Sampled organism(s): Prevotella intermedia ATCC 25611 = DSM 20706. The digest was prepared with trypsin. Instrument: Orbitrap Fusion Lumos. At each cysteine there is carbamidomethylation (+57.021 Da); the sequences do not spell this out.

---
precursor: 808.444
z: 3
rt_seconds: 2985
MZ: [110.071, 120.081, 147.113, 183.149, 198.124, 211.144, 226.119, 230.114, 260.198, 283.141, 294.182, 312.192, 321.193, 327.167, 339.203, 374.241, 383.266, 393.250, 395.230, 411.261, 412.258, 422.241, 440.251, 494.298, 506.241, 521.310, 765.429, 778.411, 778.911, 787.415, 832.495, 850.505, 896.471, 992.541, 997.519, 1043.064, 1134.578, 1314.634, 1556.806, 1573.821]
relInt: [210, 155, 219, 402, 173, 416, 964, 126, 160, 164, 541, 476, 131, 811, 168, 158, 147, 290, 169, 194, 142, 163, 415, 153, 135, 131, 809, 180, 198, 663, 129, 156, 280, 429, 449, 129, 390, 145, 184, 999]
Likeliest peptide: IPQTPLTVPLTQHTMPFFNIK
Est. probability: 0.99
Lower-ranked matches: n/a
Elemental formula: C114H179N27O29S; Calculated mass: 2422.3083 Da; Backbone bonds with an ion: 12 of 20; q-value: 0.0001; Neutral mass: 2422.310 Da; Residues the ladder does not order: I1-P2, P5-V8, P9-Q12, P16-F17
Fragment matches: 110.071 is imm. H, 120.081 is imm. F, 147.113 is y1, 183.149 is a2, 198.124 is internal-PQ-CO, 211.144 is b2, 226.119 is internal-PQ, 230.114 is internal-QT, 260.198 is y2, 294.182 is internal-TPL-H2O, 312.192 is internal-TPL, 321.193 is b3-H2O, 327.167 is internal-PQT, 339.203 is b3, 374.241 is y3, 411.261 is internal-PLTV, 412.258 is a4, 422.241 is b4-H2O, 440.251 is b4, 506.241 is internal-PFFN, 521.310 is y4, 765.429 is y6, 778.411 is y13-H2O++, 778.911 is y13-H2O++ 13C, 787.415 is y13++, 832.495 is b8-H2O, 850.505 is b8, 896.471 is y7, 992.541 is y17++, 997.519 is y8, 1043.064 is y18++, 1134.578 is y9, 1556.806 is y13-NH3, 1573.821 is y13